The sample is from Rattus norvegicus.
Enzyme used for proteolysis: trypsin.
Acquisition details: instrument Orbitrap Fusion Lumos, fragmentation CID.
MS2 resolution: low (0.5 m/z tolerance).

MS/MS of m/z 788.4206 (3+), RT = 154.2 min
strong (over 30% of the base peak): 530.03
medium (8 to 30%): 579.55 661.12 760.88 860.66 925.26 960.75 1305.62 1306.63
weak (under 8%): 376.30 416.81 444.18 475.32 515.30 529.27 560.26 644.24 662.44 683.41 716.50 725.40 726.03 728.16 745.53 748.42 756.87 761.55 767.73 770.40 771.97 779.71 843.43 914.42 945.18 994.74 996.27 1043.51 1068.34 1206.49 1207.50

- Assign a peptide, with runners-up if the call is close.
  [Acetyl]-SGDAAAEQAAEYVPEK[TMT6plex]VK[TMT6plex] 99%

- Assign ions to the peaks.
  376.30  y1
416.81  y3^2
444.18  b5
475.32  y2
515.30  b6
530.03  y5^2
579.55  y6^2
644.24  b7
661.12  y7^2
760.88  y9^2
843.43  b9
860.66  y11^2
914.42  b10
925.26  y12^2
945.18  b16^2
960.75  y13^2
994.74  b17^2
996.27  y14^2
1043.51  b11
1206.49  b12
1207.50  b12 M+1
1305.62  b13
1306.63  b13 M+1

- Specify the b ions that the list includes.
  b5, b6, b7, b9, b10, b11, b12, b13, b16 and b17.

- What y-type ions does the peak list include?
  y1, y2, y3, y5, y6, y7, y9, y11, y12, y13 and y14.